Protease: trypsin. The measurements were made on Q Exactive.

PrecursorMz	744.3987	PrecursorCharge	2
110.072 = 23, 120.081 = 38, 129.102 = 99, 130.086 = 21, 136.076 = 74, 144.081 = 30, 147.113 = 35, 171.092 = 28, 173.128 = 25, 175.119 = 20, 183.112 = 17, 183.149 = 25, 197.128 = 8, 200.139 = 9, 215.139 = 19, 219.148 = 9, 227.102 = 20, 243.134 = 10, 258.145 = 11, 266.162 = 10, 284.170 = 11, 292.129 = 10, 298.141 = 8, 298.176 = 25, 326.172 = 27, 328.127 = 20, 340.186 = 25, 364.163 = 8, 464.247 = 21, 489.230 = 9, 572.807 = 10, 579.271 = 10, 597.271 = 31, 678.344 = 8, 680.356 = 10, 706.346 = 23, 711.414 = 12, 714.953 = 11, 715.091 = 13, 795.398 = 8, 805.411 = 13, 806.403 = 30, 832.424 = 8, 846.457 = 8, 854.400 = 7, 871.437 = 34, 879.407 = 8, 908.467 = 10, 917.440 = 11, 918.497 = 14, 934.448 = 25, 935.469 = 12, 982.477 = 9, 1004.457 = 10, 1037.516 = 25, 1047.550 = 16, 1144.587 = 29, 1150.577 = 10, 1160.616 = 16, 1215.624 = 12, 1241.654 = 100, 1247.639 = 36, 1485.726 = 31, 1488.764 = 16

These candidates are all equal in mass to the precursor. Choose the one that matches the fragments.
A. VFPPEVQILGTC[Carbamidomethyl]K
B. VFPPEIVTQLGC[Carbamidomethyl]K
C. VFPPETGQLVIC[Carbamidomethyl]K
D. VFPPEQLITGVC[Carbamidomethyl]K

B, that is, VFPPEIVTQLGC[Carbamidomethyl]K. For the b and y ions, the match counts are 6 for A, 9 for B, 6 for C and 6 for D.

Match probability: 99%
Fragment assignments: y11 (1241.654); y1-H2O (129.102); Imm-F (120.081); y1 (147.113); y10 (1144.587); int(PEI) (340.186); y6 (706.346); y1-NH3 (130.086); y9 (1047.550); y8 (918.497); y7 (805.411); y10++ (572.807); a2 (219.148); y3 (364.163)
Likely co-fragmented peptide: IKPLEIDGFSIEK, 2+, precursor 744.92. Ions: y6 (680.356); y8 (908.467); y9 (1037.516); y11 (1247.639)